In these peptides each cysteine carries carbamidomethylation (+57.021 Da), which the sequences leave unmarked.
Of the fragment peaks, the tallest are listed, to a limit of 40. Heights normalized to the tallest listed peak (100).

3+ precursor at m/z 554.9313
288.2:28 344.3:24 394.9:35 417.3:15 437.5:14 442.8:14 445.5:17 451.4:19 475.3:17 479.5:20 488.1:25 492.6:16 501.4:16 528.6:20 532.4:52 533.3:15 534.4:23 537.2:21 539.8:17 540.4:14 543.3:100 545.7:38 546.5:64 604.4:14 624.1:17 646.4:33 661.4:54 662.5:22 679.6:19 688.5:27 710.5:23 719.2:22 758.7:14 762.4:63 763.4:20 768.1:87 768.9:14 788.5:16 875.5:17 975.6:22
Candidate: KDEKN[Deamidated]GDITEDELR (90%)
Modified residues: deamidation on N5 | Monoisotopic mass: 1661.7744 Da | Bonds covered: 9 of 13 | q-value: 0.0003 | From protein: Ribosome-recycling factor (frr, A6QGF9) | Residues: 140-153 | Species: Staphylococcus aureus | Observed mass: 1661.772 Da | Order not shown by the fragments: E3-K4, N5-D7, L13-R14
Identified fragments:
y13²⁺: 768.1
y6: 762.4
y5: 661.4
y4: 532.4
b7²⁺: 394.9
y2: 288.2
b12²⁺: 688.5
y12²⁺: 710.5
y5+i: 662.5
y6+i: 763.4
b8²⁺: 451.4
y7: 875.5
b11²⁺: 624.1
b7: 788.5
b4: 501.4
y3: 417.3
y4+i: 533.3

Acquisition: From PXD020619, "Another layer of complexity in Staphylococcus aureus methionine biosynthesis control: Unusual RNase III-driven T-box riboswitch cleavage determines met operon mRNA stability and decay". The sample was taken from Staphylococcus aureus subsp. aureus str. Newman. Sample conditions: strain: Newman; material: cells; medium: chemically defined medium without methionine; treatment: methionine addition after methionine deprivation; dose: 10 mM methionine; time: 240 min after methionine addition; method: Orbitrap Elite, label-free. enzyme=trypsin. Fragmentation by CID. Expect fragment mass errors of up to 0.5 m/z.